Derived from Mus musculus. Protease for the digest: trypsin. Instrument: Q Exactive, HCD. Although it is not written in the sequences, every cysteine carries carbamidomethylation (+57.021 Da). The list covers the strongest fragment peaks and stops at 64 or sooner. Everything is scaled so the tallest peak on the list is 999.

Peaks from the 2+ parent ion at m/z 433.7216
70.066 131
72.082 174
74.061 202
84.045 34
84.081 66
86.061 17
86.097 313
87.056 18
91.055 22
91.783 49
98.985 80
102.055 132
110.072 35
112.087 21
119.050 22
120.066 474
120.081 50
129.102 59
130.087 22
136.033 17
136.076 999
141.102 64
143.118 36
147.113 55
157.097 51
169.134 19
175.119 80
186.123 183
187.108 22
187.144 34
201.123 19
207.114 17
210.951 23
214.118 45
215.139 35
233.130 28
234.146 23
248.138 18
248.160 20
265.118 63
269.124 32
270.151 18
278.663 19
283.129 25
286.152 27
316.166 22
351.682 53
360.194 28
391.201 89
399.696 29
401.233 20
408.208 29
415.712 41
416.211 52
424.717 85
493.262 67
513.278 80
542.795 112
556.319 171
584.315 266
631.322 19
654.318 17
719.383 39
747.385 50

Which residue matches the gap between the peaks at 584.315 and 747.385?
Observed difference: 163.070. Matching residue: tyrosine (Y). Residue mass: 163.063.

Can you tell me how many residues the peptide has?
7 residues in total.

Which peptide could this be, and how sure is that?
ERLNAYT
Probability: 95%

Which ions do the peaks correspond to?
y1: 120.066
y2: 283.129
b2: 286.152
b4: 513.278
b5: 584.315
b6: 747.385
y2-H2O: 265.118
y6-H2O: 719.383
y6-H2O++: 360.194
b2-NH3: 269.124
b4-H2O++: 248.138
a1: 102.055
a5: 556.319
parent-H2O++: 424.717
imm. T: 74.061
imm. E-H2O: 84.045
imm. L/I: 86.097
imm. N: 87.056
imm. R-NH3: 112.087
imm. Y: 136.076

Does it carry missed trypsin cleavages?
Missed sites: 1, after R2.

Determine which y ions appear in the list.
y1 and y2.

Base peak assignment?
mz=136.076; ion=imm. Y; description=the immonium ion of tyrosine

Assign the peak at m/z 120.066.
The m/z 120.066 peak is y1, meaning the last residue (T), charge 1+.